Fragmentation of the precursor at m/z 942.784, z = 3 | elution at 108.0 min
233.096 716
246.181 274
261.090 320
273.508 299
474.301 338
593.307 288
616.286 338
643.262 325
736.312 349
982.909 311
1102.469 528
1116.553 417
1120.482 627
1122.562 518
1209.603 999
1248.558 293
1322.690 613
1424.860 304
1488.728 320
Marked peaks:
246.181: y2 +VK
474.301: y4 +LD
1122.562: y9
1209.603: y10 +S
1322.690: y11 +L
261.090: b2 +EM
1120.482: b9
1248.558: b10 +Q
1102.469: b9-H2O
982.909: b16-H2O++
233.096: a2
Ranking: {"EMAEIRDQM[Oxidation]QQQLSDYEQLLDVK": 0.75, "EM[Oxidation]AEIRDQMQQQLSDYEQLLDVK": 0.15}
From protein: Lamin-B1 (Lmnb1, P14733) | Position in protein: 346-368 | Taxon: Mus musculus

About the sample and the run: Origin (species): Mus musculus. The sample was digested using trypsin. Setup: Orbitrap Exploris 480, HCD.